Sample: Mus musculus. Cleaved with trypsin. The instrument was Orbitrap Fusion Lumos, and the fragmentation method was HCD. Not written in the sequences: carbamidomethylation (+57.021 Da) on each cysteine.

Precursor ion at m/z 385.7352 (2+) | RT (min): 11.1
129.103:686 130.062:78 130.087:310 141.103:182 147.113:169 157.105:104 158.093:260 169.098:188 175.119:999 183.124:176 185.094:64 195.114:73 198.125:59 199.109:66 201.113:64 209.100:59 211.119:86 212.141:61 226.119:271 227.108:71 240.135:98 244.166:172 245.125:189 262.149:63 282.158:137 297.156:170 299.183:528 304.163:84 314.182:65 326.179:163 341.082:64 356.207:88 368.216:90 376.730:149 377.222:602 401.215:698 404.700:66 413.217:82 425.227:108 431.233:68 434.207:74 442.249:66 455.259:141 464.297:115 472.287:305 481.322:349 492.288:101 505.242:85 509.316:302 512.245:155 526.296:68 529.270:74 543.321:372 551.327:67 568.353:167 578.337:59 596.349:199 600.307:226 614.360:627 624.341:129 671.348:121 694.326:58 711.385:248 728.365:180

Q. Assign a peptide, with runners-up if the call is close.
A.
1) RAAPLSR - 99%

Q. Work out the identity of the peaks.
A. 141.103 is int(AP-CO) | 158.093 is y1-NH3 | 169.098 is int(AP) | 175.119 is y1 | 211.119 is b2-NH3 | 240.135 is int(AAP) | 245.125 is y2-NH3 | 262.149 is y2 | 282.158 is b3-NH3 | 299.183 is b3 | 376.730 is prec-H2O 2+ | 377.222 is prec-NH3 2+ | 455.259 is y4-NH3 | 472.287 is y4 | 481.322 is a5 | 492.288 is b5-NH3 | 509.316 is b5 | 526.296 is y5-NH3 | 543.321 is y5 | 568.353 is a6 | 578.337 is b6-H2O | 596.349 is b6 | 614.360 is y6
Probably co-isolated: TTKPQAQPER, 3+, precursor 385.88. Ions: 304.163 is y2 | 401.215 is y3 | 529.270 is y4 | 600.307 is y5 | 728.365 is y6